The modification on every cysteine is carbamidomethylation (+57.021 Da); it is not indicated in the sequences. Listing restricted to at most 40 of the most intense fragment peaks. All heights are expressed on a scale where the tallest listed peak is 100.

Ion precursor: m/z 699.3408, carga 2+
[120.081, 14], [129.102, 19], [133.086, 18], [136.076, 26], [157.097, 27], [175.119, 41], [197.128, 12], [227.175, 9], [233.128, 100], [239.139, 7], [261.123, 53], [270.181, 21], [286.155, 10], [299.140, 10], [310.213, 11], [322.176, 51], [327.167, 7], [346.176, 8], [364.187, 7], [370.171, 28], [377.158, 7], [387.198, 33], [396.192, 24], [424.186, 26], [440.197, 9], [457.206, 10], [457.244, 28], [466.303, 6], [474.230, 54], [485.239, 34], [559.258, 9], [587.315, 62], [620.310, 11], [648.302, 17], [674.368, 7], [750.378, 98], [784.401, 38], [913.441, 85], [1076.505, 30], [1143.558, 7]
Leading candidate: (pyro)-QLPYYYLSPDR (confidence 99%)
Mods: cyclisation to pyroglutamate on the N-terminus
Chemical formula: C67H92N14O19
Precursor error: +0.5 ppm
Bonds covered: 7 of 10
Protein match: Polyunsaturated fatty acid 5-lipoxygenase (ALOX5, P09917)
Residues: 657-667
Observed mass: 1396.667 Da
Peak assignments: 233.128 is int(PY-CO), 750.378 is y6, 913.441 is y7, 587.315 is y5, 474.230 is y4, 261.123 is int(PY), 322.176 is b3, 175.119 is y1, 485.239 is b4, 387.198 is y3, 1076.505 is y8, 457.244 is a4, 370.171 is y3-NH3, 136.076 is imm(Y), 424.186 is int(PYY), 648.302 is b5, 197.128 is a2, 620.310 is a5, 457.206 is y4-NH3, 346.176 is int(YLS-H2O), 364.187 is int(YLS)

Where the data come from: Sample from Homo sapiens. Sample details: clinical group: histologically normal; time: adult; material: monocytes; extract: basic reversed-phase peptide fractionation; method: basic reversed-phase fractionation, LTQ Orbitrap Elite; fraction: 21. The enzyme used for digestion was trypsin. The data were collected using HCD fragmentation.